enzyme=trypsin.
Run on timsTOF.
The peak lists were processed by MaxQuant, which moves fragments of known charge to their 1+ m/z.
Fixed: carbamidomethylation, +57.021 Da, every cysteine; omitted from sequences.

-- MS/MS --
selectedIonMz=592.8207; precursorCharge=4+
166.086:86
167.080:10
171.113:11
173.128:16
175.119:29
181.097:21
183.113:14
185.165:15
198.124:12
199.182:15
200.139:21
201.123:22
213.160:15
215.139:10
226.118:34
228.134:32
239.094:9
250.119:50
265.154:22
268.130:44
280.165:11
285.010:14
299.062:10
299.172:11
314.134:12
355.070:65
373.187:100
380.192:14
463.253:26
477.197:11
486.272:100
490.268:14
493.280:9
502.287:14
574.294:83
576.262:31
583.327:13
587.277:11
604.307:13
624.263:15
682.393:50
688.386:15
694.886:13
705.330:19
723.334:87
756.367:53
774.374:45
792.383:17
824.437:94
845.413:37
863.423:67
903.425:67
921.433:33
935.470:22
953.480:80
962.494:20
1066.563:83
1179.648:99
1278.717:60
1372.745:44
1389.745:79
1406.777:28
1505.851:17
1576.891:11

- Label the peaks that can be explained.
  175.119: y_1 +R; 574.294: y_5; 824.437: y_7 +HI; 953.480: y_8 +E; 1066.563: y_9 +I; 1179.648: y_10 +L; 1278.717: y_11 +V; 1406.777: y_12 +Q; 1505.851: y_13 +V; 1576.891: y_14 +A; 490.268: b_4; 604.307: b_5 +N; 792.383: b_7 +TS; 863.423: b_8 +A; 962.494: b_9 +V; 935.470: y_8-H2O; 1389.745: y_12-NH3; 694.886: y_12-H2O++; 373.187: b_3-H2O; 587.277: b_5-NH3; 774.374: b_7-H2O; 845.413: b_8-H2O; 171.113: internal-AV; 185.165: internal-VL-CO; 200.139: internal-VQ-CO; 213.160: internal-VL; 228.134: internal-VQ; 299.172: internal-AVQ; 380.192: internal-IEH; 493.280: internal-LIEH

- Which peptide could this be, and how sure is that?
  KFDVNTSAVQVLIEHIGNLDR
Est. probability: 98%

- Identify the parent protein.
  Clathrin heavy chain 1 (Cltc, Q68FD5), residues 1074 to 1094; the same sequence is also encoded elsewhere (other genes: 1).

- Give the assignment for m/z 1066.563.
  The peak at m/z 1066.563 is assigned to y_9, which represents the last 9 residues (IEHIGNLDR), charge 1+.

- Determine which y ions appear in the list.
  y1, y5, y7, y8, y9, y10, y11, y12, y13 and y14.

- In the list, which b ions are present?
  b4, b5, b7, b8 and b9.